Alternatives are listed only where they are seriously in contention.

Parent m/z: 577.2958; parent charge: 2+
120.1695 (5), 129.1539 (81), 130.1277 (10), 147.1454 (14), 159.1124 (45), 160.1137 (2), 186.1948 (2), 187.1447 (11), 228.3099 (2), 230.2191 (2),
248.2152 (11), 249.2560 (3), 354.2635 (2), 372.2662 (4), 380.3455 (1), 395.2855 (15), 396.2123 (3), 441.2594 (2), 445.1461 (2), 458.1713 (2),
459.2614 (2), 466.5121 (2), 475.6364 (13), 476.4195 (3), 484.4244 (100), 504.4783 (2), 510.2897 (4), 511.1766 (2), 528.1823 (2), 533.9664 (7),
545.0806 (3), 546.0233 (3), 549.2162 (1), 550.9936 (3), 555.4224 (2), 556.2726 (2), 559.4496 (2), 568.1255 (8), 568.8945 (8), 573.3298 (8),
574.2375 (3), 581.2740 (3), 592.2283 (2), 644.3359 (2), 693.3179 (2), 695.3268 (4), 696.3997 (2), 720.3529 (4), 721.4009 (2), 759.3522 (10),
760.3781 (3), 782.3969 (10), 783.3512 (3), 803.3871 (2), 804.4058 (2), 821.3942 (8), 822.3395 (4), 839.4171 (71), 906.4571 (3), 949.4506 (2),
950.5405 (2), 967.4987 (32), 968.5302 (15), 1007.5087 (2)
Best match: SVKGSNADFTK [probable, 90%]
Modified residues: none
Chemical formula: C49H80N14O18
Calculated mass: 1152.5775 Da
Residues whose order the peaks leave open: S1-V2, K3-S5, N6-A7, F9-K11
Marked peaks:
695.3268 → y(6)+
967.4987 → y(9)+
459.2614 → b(5)+
644.3359 → b(7)+
759.3522 → b(8)+
821.3942 → y(8)-H2O+
556.2726 → b(6)-NH3+
159.1124 → a(2)+
160.1137 → a(2)+ M+1

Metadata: Sample conditions: run type: standard. Method used for fragmentation: HCD. No biological sample was used; the peptides were synthesised.